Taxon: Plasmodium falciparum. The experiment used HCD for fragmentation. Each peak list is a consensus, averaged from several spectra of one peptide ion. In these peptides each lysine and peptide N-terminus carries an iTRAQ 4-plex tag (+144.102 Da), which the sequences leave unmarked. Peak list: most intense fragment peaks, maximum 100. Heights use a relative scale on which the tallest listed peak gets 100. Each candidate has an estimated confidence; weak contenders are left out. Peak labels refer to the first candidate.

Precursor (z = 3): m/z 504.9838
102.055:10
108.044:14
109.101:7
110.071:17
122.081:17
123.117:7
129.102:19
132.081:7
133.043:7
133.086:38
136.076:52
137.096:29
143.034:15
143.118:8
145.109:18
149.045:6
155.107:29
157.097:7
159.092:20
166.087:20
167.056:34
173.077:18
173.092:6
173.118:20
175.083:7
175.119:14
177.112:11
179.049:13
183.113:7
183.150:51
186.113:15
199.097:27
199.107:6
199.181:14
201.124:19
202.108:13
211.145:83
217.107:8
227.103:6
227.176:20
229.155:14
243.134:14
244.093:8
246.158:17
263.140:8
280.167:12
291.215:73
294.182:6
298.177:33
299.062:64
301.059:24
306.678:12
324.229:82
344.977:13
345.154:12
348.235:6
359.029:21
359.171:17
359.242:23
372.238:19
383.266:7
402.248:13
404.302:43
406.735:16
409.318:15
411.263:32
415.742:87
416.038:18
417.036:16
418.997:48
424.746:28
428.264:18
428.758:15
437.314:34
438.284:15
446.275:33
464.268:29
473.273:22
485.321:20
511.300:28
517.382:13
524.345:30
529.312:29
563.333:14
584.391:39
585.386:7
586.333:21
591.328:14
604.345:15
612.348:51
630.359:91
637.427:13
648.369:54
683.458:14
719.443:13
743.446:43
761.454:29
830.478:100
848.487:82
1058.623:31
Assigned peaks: 229.16 (y2 +IP) | 246.16 (b1 +T) | 359.24 (b2 +I) | 446.28 (b3 +S) | 648.37 (b5 +TT) | 761.45 (b6 +I) | 848.49 (b7 +S) | 1058.62 (b9 +PL) | 211.15 (y2-H2O) | 324.23 (y3-H2O) | 437.31 (y4-H2O) | 428.26 (b3-H2O) | 529.31 (b4-H2O) | 630.36 (b5-H2O) | 743.45 (b6-H2O) | 830.48 (b7-H2O) | 280.17 (int. ISP-H2O) | 298.18 (int. ISP) | 411.26 (int. ISPL) | 145.11 (whole tag)
Ranked matches:
  TISTTISPLLLIP [99%]
Molecular formula: C68[13C]3H125N14[15N]O20
Explained intensity: 35%